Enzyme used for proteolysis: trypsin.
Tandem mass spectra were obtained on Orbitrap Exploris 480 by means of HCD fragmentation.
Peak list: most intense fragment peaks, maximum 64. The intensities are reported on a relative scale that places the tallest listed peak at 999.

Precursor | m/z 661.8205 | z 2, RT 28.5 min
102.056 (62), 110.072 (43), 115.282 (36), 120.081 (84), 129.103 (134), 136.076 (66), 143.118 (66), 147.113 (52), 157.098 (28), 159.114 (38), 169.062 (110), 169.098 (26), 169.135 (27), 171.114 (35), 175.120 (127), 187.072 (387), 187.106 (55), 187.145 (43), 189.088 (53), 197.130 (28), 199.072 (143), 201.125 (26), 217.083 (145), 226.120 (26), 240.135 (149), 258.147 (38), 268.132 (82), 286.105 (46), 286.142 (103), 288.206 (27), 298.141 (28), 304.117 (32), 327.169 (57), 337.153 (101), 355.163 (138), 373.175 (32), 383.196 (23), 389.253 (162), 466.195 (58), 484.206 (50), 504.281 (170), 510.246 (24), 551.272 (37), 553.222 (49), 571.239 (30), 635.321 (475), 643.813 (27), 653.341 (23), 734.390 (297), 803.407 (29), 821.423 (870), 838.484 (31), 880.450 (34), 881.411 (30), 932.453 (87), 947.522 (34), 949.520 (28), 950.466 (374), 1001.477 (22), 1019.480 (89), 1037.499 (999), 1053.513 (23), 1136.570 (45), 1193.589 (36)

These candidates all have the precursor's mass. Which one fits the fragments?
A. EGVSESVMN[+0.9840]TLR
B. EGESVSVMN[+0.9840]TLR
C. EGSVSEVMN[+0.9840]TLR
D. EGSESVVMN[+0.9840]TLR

A, which is EGVSESVMN[+0.9840]TLR. For the b and y ions, the match counts are 14 for A, 10 for B, 11 for C and 9 for D.

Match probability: 0.99
Ions assigned: {"y1": 175.120, "y2": 288.206, "y3": 389.253, "y4": 504.281, "y5": 635.321, "y6": 734.390, "y7": 821.423, "y8": 950.466, "y9": 1037.499, "y10": 1136.570, "y11": 1193.589, "b2": 187.072, "b3": 286.142, "b4": 373.175, "y7-H2O": 803.407, "y8-H2O": 932.453, "y9-H2O": 1019.480, "y9-H2O++": 510.246, "b2-H2O": 169.062, "b3-H2O": 268.132, "b4-H2O": 355.163, "b5-H2O": 484.206, "b6-H2O": 571.239, "a1": 102.056, "a3": 258.147, "internal-GV-CO": 129.103, "internal-GV": 157.098, "internal-SE-CO": 189.088, "internal-SE-H2O": 199.072, "internal-SE": 217.083, "internal-SES-H2O": 286.105, "internal-SES": 304.117}